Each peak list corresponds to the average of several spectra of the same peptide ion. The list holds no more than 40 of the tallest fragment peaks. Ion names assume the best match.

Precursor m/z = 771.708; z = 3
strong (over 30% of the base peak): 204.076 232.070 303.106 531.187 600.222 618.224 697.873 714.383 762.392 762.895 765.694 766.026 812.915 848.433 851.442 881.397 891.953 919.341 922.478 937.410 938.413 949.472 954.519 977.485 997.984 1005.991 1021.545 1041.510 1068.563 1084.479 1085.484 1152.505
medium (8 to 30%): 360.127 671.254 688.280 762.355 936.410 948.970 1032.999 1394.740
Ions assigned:
  714.38 y6
  851.44 y7
  922.48 y8
  1021.55 y9
  1394.74 y12
  697.87 y12²⁺
  762.39 y13²⁺
  812.92 y14²⁺
  848.43 y15²⁺
  891.95 y16²⁺
  948.97 y17²⁺
  977.49 y18²⁺
  1005.99 y19²⁺
  1041.51 y20²⁺
  232.07 b2
  303.11 b3
  360.13 b4
  531.19 b6
  618.22 b7
  919.34 b10
  1033.00 y20-NH3²⁺
  671.25 b8-H2O
  204.08 a2
  765.69 p-H2O³⁺
  766.03 p-NH3³⁺
  762.90 y13²⁺ isotope
  949.47 y17²⁺ isotope
Proposed peptide: C(cam)AAGGNSATEPYIVAHNFLLAH
Match confidence: 99%
Chemical formula: C102H153N29O31S
Theoretical neutral mass: 2312.1008 Da
Matched intensity: 72%
Order taken from the database: C1-A2, P11-I13, N17-H22

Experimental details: Organism of origin: Zea mays. Fragmentation | CID.